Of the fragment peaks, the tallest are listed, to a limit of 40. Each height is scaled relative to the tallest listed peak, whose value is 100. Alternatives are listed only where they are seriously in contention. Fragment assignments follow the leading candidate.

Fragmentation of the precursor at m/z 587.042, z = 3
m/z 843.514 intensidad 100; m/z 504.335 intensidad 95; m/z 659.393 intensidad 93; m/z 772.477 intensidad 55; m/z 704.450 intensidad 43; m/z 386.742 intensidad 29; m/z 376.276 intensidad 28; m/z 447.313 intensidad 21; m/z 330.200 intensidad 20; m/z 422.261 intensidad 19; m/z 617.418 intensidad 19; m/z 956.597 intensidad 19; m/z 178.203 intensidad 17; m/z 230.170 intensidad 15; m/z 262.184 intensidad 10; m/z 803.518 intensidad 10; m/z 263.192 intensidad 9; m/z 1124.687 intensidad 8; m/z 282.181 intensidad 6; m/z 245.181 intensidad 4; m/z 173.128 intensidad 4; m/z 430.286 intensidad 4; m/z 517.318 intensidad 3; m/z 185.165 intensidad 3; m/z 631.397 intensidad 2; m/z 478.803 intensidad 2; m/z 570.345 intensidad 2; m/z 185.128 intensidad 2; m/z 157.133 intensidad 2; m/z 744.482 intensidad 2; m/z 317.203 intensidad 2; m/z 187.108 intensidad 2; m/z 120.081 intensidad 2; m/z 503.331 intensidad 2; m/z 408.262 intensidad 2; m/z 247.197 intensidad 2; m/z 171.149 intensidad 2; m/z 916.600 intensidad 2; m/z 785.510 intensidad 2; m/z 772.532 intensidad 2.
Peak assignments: 157.133 = int(AL-CO), 185.128 = int(AL), 187.108 = int(VS), 230.170 = whole tag, 317.203 = b1, 376.276 = y1, 430.286 = b2, 447.313 = y2, 504.335 = y3, 517.318 = b3, 570.345 = b4-H2O, 617.418 = y4, 631.397 = a5, 659.393 = b5, 704.450 = y5, 744.482 = a6, 772.477 = b6, 785.510 = y6-H2O, 803.518 = y6, 843.514 = b7, 916.600 = y7, 956.597 = b8, 1124.687 = b10-H2O
Candidates, best first:
1) (tmt)-SISAALALVSLGAK(tmt) | leaning
2) (tmt)-SISAALAIVSLGAK(tmt) | doubtful
Leucine and isoleucine cannot be told apart here.

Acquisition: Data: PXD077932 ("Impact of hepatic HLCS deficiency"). Species sampled: Mus musculus. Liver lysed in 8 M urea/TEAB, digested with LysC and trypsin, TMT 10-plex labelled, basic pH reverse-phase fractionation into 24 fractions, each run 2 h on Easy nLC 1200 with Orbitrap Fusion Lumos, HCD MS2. Recorded for this sample: run type: fraction series; material: liver; genotype: Hlcs floxed; time: 24 h fasted; tmt mix: eGFP-injected control and iCre-injected Hlcs liver knockout; fraction: 23. The digest was prepared with trypsin. Instrument used: Orbitrap Fusion Lumos. Fragmentation used: HCD.